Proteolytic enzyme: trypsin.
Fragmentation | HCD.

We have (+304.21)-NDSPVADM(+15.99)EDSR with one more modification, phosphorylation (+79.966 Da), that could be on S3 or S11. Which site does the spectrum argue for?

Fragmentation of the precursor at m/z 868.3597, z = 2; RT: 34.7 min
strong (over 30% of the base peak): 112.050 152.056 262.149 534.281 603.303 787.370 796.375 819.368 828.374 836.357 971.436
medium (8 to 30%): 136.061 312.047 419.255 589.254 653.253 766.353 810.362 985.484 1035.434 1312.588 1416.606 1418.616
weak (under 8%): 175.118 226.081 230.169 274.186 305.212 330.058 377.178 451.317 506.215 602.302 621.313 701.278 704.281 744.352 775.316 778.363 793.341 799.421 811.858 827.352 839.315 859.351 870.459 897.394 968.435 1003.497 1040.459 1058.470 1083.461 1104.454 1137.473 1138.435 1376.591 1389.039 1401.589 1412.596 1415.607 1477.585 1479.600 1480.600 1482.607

Modification at S3 explains y(2)+ at 262.149, y(5)+ at 653.253 and y(9)+ at 1035.434; modification at S11 does not. The modification is on S3: (+304.21)-NDS(+79.97)PVADM(+15.99)EDSR.

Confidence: high, 99%
Peak identities:
175.118: y(1)+
262.149: y(2)+
305.212: cleaved tag
377.178: y(3)+
419.255: b(1)+
506.215: y(4)+
534.281: b(2)+
589.254: y(5)-CH4SO+
603.303: b(3)-H3PO4+
653.253: y(5)+
701.278: b(3)+
704.281: y(6)-CH4SO+
775.316: y(7)-CH4SO+
799.421: b(5)-H3PO4+
819.368: precursor-H3PO4++
836.357: precursor-CH4SO++
839.315: y(7)+
859.351: precursor-H2O++
870.459: b(6)-H3PO4+
897.394: b(5)+
968.435: b(6)+
971.436: y(9)-CH4SO+
985.484: b(7)-H3PO4+
1035.434: y(9)+
1083.461: b(7)+
1104.454: y(10)-H3PO4+
1138.435: y(10)-CH4SO+
1376.591: b(10)-H3PO4+